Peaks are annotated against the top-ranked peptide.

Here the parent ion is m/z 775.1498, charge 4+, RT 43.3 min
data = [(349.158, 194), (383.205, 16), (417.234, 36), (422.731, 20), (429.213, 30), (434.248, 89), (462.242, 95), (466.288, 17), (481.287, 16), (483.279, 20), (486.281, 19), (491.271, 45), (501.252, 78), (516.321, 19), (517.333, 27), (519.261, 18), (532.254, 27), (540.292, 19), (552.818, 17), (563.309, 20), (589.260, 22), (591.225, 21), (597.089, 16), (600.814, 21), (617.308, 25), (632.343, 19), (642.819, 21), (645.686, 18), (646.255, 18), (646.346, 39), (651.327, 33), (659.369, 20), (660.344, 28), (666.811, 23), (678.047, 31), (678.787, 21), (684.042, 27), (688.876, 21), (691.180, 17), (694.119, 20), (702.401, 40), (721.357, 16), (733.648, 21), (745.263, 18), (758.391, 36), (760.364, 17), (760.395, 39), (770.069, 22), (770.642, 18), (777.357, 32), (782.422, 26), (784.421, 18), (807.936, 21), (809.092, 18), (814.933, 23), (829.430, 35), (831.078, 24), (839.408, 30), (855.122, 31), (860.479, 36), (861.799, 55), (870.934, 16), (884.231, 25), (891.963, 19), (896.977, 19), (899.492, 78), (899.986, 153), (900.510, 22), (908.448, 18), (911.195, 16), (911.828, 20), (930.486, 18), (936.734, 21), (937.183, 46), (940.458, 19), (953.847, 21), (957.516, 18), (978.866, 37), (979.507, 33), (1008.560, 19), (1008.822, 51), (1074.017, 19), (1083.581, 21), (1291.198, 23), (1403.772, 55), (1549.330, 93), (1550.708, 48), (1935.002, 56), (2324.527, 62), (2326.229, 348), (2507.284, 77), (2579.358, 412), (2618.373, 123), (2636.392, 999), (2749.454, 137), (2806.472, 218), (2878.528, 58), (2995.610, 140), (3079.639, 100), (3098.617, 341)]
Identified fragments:
ion	m/z
y4	516.321
y6	702.401
y16^2	899.492
y17	1935.002
y17^3	645.686
y20	2326.229
y21^3	809.092
y23	2579.358
y24	2636.392
y25	2749.454
y26	2806.472
y28^3	978.866
b4	349.158
b5	462.242
b6	519.261
y24-18	2618.373
b6-18	501.252
parent-18^4	770.642
y16^2 13C	899.986
Peptide: YGAGIGPGVYDIHSPRIPSSEEIADRVNK 90%
PTMs: none
Theoretical neutral mass: 3096.5629 Da
Error: +2.3 ppm
Backbone bonds with an ion: 11 of 28
Observed mass: 3096.570 Da

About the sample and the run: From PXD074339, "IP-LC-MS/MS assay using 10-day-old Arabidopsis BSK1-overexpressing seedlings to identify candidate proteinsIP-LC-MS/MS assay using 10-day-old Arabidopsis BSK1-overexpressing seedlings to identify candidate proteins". The material is from Arabidopsis thaliana. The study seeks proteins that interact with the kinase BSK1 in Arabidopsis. Digestion protease: trypsin. Instrument: timsTOF Pro; fragmentation: CID.